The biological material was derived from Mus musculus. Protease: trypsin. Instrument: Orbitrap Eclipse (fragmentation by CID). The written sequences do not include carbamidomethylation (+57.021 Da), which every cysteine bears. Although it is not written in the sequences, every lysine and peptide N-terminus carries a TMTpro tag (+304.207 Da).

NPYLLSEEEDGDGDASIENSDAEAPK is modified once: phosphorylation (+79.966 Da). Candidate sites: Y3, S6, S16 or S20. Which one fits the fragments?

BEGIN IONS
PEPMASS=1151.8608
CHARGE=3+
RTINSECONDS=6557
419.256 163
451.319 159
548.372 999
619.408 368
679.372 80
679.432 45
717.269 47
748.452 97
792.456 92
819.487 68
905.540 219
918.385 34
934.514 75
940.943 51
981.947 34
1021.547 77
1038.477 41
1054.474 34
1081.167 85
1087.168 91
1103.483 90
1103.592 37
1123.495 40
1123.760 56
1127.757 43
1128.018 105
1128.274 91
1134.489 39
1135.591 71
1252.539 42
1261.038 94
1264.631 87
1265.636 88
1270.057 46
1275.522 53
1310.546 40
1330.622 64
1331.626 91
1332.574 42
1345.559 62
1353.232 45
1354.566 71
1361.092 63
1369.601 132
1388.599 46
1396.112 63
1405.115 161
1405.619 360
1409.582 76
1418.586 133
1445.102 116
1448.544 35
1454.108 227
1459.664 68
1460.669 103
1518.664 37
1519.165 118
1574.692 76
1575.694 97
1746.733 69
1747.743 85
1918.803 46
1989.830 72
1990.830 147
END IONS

The modified residue is S6: NPYLLS[Phospho]EEEDGDGDASIENSDAEAPK. Placement on S6 fits b3 at 679.372, b4 at 792.456 and b5 at 905.540; placement on Y3 does not. A modification at S6 accounts for b10 at 1574.692, b12 at 1746.733 and b15 at 1989.830, whereas one at S16 does not. Evidence: y7 at 1021.547, y9 at 1264.631 and b10 at 1574.692. Fits S6. Does not fit S20.

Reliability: 99%
Annotated peaks: b1 = 419.256 | y1 = 451.319 | y2 = 548.372 | y3 = 619.408 | b3 = 679.372 | y4 = 748.452 | b4 = 792.456 | y5 = 819.487 | b5 = 905.540 | y6 = 934.514 | y7 = 1021.547 | y8 = 1135.591 | y9 = 1264.631 | y9 iso1 = 1265.636 | b8 = 1330.622 | b8 iso1 = 1331.626 | b9 = 1459.664 | b9 iso1 = 1460.669 | b10 = 1574.692 | b10 iso1 = 1575.694 | b12 = 1746.733 | b12 iso1 = 1747.743 | b14 = 1918.803 | b15 = 1989.830 | b15 iso1 = 1990.830